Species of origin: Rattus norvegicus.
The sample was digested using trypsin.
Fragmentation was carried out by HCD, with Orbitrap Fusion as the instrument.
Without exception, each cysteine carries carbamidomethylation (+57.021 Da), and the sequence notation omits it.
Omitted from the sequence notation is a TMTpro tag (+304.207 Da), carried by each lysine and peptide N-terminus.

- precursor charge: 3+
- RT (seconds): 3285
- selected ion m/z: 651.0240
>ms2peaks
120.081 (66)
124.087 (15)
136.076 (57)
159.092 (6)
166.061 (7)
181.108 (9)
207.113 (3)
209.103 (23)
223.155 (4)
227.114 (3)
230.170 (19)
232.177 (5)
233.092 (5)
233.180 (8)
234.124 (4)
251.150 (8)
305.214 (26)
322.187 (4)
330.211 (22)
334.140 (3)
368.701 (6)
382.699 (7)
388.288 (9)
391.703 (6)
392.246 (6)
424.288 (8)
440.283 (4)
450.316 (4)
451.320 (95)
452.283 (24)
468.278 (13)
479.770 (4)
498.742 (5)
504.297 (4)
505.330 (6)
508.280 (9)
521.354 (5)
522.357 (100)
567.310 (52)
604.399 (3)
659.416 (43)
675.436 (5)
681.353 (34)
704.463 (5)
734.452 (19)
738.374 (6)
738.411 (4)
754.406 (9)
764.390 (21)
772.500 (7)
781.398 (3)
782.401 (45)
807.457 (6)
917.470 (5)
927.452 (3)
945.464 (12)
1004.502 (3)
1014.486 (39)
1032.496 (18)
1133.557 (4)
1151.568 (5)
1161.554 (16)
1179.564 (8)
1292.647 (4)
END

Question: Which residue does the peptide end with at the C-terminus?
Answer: Lysine (K).

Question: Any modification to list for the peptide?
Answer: No.

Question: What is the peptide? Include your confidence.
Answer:
1. FDNTYSFIHAK | almost certain

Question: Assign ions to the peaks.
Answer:
m/z 522.36: y2
m/z 451.32: y1
m/z 120.08: immonium F
m/z 136.08: immonium Y
m/z 567.31: b2
m/z 782.40: b4
m/z 659.42: y3
m/z 1014.49: b6-H2O
m/z 681.35: b3
m/z 305.21: cleaved tag
m/z 452.28: b1
m/z 209.10: internal HA
m/z 330.21: y3++
m/z 764.39: b4-H2O
m/z 1032.50: b6
m/z 1161.55: b7-H2O
m/z 945.46: b5
m/z 754.41: a4
m/z 181.11: internal HA-CO
m/z 424.29: a1
m/z 251.15: internal IH
m/z 1179.56: b7
m/z 772.50: y4
m/z 505.33: y2-NH3
m/z 1151.57: a7
m/z 917.47: a5
m/z 1292.65: b8
m/z 322.19: internal IHA
m/z 223.16: internal IH-CO
m/z 1004.50: a6
m/z 927.45: b5-H2O

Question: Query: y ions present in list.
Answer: y1, y2, y3 and y4.